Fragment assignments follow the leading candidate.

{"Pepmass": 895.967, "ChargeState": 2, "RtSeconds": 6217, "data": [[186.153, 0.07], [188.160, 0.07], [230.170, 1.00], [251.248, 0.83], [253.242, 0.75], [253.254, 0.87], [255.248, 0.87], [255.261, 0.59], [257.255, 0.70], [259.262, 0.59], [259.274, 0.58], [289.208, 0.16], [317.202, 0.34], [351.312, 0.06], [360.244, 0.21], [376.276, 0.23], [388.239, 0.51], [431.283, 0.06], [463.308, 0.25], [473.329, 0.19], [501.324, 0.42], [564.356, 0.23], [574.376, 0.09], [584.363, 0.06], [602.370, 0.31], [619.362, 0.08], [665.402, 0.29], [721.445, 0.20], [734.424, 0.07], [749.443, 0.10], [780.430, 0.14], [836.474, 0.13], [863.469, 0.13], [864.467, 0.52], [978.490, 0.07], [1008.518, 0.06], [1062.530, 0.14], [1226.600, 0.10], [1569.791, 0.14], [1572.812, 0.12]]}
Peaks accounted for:
y1	376.276
y2	463.308
y3	564.356
y4	665.402
y5	780.430
b1	317.202
b2	388.239
b3	501.324
b4	602.370
b5	749.443
b6	864.467
y6-CH4SO	863.469
y7-CH4SO	978.490
b4-H2O	584.363
b8-CH4SO	1062.530
a1	289.208
a2	360.244
a3	473.329
a4	574.376
a5	721.445
a6	836.474
whole tag	230.170
Possible identities:
1. (+229.16)-SALTFDM(+15.99)DTTSK(+229.16) - very high
Modifications: a TMT 6/10/11-plex tag on the N-terminus, oxidation on M7 and a TMT 6/10/11-plex tag on K12; Formula: C71[13C]8H129N15[15N]2O27S; Monoisotopic mass: 1789.9174 Da; Explained intensity: 46%; Bond coverage: 11 of 11; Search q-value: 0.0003; Protein: VWFD domain-containing protein (MGAL_10B092382A, A0A8B6HNF8); Neutral mass: 1789.919 Da

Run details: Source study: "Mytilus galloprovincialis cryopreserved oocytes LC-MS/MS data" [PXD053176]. The origin of the sample is Mytilus galloprovincialis. The peptides come from proteins digested with trypsin. Source instrument: LTQ Orbitrap Elite.